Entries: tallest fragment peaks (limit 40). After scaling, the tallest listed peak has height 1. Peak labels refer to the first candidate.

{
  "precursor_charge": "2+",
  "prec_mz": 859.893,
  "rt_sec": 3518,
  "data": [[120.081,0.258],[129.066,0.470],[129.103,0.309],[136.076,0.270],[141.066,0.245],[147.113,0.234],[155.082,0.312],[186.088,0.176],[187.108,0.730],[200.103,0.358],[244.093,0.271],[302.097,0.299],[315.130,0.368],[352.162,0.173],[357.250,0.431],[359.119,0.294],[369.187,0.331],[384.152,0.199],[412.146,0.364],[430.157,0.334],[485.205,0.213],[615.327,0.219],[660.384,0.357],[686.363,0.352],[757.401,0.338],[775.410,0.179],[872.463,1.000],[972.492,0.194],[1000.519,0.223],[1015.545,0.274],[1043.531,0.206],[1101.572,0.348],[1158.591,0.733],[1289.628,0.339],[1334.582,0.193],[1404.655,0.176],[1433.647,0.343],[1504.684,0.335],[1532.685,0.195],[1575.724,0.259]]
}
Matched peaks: 187.108: y_2+ +AP; 660.384: y_6+; 775.410: y_7+ +D; 872.463: y_8+ +P; 1000.519: y_9+ +Q; 1101.572: y_10+ +T; 1158.591: y_11+ +G; 1289.628: y_12+ +M; 1404.655: y_13+ +D; 129.066: b_2+ +AG; 200.103: b_3+ +A; 315.130: b_4+ +D; 430.157: b_5+ +D; 1532.685: b_15+; 757.401: y_7-H2O+; 412.146: b_5-H2O+; 1504.684: a_15+; 244.093: internal GAD; 302.097: internal ADD; 359.119: internal GADD; 369.187: internal PDR; 615.327: internal PDRFV; 686.363: internal PDRFVA; 120.081: Imm-F
Best match: AGADDMGTQPDRFVAAP
Confidence: very strong, 99%
Competing matches: none in contention
Chemical formula: C72H111N21O26S
Calculated monoisotopic mass: 1717.7730 Da
Bond coverage: 11 of 16
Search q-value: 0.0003
Source protein: Surface antigen, putative (TDE_2735, Q73J41)
Protein positions: 444-460
Residues the ladder does not order: A1-G2, R12-A15, A16-P17

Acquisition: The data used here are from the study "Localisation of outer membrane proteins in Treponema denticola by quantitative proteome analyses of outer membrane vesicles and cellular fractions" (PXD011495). Sample origin: Treponema denticola ATCC 35405. Experimental condition: strain: ATCC 35405. The digesting enzyme was trypsin. Measured on Q Exactive (HCD).